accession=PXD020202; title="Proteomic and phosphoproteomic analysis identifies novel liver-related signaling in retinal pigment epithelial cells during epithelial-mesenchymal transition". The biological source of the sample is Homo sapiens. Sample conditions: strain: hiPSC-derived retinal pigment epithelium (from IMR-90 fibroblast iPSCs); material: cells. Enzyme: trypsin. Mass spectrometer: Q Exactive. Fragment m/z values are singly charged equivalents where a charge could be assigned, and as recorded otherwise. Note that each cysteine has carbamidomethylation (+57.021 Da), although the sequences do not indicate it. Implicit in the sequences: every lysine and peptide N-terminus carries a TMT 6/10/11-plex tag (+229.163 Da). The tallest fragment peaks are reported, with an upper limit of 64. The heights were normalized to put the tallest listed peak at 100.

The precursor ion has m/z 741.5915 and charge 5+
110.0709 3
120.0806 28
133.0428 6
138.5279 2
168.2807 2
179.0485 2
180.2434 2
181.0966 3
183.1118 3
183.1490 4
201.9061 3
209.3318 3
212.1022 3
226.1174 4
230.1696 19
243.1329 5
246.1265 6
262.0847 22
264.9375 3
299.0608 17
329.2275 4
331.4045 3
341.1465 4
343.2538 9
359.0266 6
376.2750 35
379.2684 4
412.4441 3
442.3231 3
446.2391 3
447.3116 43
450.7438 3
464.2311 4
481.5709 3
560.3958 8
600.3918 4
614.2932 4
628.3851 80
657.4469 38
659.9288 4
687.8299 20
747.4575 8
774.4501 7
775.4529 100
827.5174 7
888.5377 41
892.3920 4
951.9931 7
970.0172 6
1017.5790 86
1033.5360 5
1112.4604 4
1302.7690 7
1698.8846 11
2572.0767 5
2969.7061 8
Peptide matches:
  LVGEFLEVTCINPTFICDHPQIM(+15.99)SPLAK (fairly confident)
PTMs: oxidation on M23
Calculated monoisotopic mass: 3702.9229 Da
Precursor error: -0.5 ppm
Intensity explained: 77%
Backbone bonds with an ion: 10 of 27
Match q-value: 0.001
Observed mass: 3702.921 Da
Residues whose order the peaks leave open: G3-E4, V8-S24
Ion assignments:
110.0709: immonium H
120.0806: immonium F
133.0428: immonium C(cam)
212.1022: NP internal
226.1174: PQ internal
230.1696: cleaved tag
243.1329: LE internal
262.0847: TC internal
329.2275: y4²⁺
343.2538: b1
376.2750: y1
442.3231: b2
447.3116: y2
560.3958: y3
600.3918: a4
628.3851: b4
657.4469: y4
747.4575: a5
775.4529: b5
827.5174: y6-CH4SO
888.5377: b6
1017.5790: b7
1302.7690: y10-CH4SO